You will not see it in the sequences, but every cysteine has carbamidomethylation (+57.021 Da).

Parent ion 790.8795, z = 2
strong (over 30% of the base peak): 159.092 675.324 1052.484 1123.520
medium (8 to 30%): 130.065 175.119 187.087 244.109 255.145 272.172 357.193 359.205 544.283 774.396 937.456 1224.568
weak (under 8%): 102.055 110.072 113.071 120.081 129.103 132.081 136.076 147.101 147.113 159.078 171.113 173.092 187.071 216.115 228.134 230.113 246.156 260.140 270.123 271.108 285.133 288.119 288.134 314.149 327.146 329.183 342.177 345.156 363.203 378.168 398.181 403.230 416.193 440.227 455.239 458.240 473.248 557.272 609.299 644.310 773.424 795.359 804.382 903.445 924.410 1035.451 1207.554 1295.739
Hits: {"LGWTADYVMANSPR": "99%"}
Bond coverage: 12 of 13 | Protein match: Pherophorin domain-containing protein (CHLRE_09g396100v5, A0A2K3DD77) | Order not shown by the fragments: L1-G2
Fragment assignments: 175.12: y1; 272.17: y2; 359.21: y3; 473.25: y4; 544.28: y5; 675.32: y6; 774.40: y7; 937.46: y8; 1052.48: y9; 1123.52: y10; 1224.57: y11; 171.11: b2; 357.19: b3; 458.24: b4; 644.31: b6; 255.15: y2-NH3; 342.18: y3-NH3; 455.24: y4-H2O; 1035.45: y9-NH3; 440.23: b4-H2O; 159.08: int(AD-CO); 173.09: int(TA); 187.07: int(AD); 216.12: int(GW-CO); 244.11: int(GW); 260.14: int(WT-CO); 270.12: int(WT-H2O); 288.12: int(TAD); 288.13: int(WT); 327.15: int(GWT-H2O); 345.16: int(GWT); 378.17: int(DYV); 416.19: int(GWTA); 136.08: Y immonium; 159.09: W immonium

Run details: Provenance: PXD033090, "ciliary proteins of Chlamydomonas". Origin (species): Chlamydomonas reinhardtii. Cilia isolated by pH shock deciliation and sucrose gradient; RIPA lysis, acetone precipitation, reduction/alkylation, trypsin digestion in SDC; nano-LC C18 (EASY-nLC1200) on Q Exactive HF-X, DDA top 20 HCD; label-free quantification. The sample: strain: 21gr (CC-1690, mt+); genotype: wild type; material: cilia. Protease: trypsin. Fragmentation | HCD.